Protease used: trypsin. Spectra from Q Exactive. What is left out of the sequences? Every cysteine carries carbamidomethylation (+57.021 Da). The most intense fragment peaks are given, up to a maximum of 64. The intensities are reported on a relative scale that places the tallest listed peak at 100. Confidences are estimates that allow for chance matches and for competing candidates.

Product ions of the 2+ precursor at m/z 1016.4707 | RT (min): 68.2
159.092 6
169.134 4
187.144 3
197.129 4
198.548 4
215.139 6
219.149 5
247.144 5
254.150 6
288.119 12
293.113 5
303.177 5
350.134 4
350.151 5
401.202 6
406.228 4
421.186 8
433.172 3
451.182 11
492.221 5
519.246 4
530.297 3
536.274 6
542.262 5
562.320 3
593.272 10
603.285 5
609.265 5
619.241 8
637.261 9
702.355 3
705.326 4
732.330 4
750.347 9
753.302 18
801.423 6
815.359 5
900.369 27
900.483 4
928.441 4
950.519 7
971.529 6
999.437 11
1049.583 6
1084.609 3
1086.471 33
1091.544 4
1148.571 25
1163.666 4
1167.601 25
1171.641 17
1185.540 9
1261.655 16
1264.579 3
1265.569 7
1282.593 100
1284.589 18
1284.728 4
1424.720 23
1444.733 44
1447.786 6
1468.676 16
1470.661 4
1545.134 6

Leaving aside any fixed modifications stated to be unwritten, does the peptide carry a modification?
No, none to report.

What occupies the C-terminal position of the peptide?
Lysine, K.

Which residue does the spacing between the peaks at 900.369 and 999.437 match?
Spacing 99.068 -> valine (V), residue mass 99.068.

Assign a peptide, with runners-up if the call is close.
1. ITGEYWPVSVFCTACNK, almost certain, 99%

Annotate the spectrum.
imm W at 159.09, a2 at 187.14, b2-H2O at 197.13, b2 at 215.14, internal-VF-CO at 219.15, internal-VF at 247.14, b3-H2O at 254.15, internal-TGE at 288.12, internal-EY at 293.11, internal-GEY at 350.13, internal-YW at 350.15, b4 at 401.20, y3 at 421.19, internal-TGEY at 451.18, y4 at 492.22, internal-PVSVF at 530.30, y5 at 593.27, b6-H2O at 732.33, b6 at 750.35, y6 at 753.30, y7 at 900.37, y8 at 999.44, y9 at 1086.47, y10 at 1185.54, y11-H2O at 1264.58, y11-NH3 at 1265.57, y11 at 1282.59, y12 at 1468.68
Probably co-isolated: LQESQYISLAVVVGQDQR/2 at m/z 1017.04, with y2 at 303.18, y5 at 603.29, y6 at 702.36, y7 at 801.42, y9 at 971.53, y10 at 1084.61, y11 at 1171.64, y12 at 1284.73, y13 at 1447.79